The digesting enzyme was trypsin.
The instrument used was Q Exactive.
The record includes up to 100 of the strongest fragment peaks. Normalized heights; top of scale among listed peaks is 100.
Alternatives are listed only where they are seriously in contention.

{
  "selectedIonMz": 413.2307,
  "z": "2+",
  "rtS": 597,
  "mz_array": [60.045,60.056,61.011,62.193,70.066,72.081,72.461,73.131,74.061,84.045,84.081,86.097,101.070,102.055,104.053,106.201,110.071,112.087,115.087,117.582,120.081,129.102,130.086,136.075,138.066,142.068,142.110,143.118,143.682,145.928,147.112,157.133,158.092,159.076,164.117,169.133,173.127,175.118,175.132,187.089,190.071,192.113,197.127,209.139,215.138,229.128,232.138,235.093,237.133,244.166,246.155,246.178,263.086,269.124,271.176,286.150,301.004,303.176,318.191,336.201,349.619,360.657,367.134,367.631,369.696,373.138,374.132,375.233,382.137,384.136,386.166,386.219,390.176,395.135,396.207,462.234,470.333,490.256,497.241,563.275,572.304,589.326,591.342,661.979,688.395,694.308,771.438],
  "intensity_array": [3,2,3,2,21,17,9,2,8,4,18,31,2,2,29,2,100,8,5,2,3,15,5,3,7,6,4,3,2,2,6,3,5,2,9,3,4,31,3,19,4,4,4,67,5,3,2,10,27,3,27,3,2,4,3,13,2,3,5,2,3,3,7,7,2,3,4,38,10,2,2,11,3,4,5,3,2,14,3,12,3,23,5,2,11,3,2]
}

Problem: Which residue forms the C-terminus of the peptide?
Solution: The residue is arginine (R).

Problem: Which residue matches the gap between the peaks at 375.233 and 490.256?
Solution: The gap comes to 115.023. The residue that fits is asparagine (N) with deamidation, residue mass 115.027.

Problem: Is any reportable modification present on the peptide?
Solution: Yes, the peptide has deamidation on N4.

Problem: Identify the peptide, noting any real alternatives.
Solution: HVVN(deam)SLR [near certain]

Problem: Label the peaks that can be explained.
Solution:
| m/z | ion |
|---|---|
| 60.045 | immonium S |
| 72.081 | immonium V |
| 86.097 | immonium L/I |
| 110.071 | immonium H |
| 112.087 | immonium R-NH3 |
| 158.092 | y1-NH3 |
| 175.118 | y1 |
| 209.139 | a2 |
| 237.133 | b2 |
| 271.176 | y2-NH3 |
| 318.191 | b3-H2O |
| 336.201 | b3 |
| 375.233 | y3 |
| 490.256 | y4 |
| 572.304 | y5-NH3 |
| 589.326 | y5 |
| 688.395 | y6 |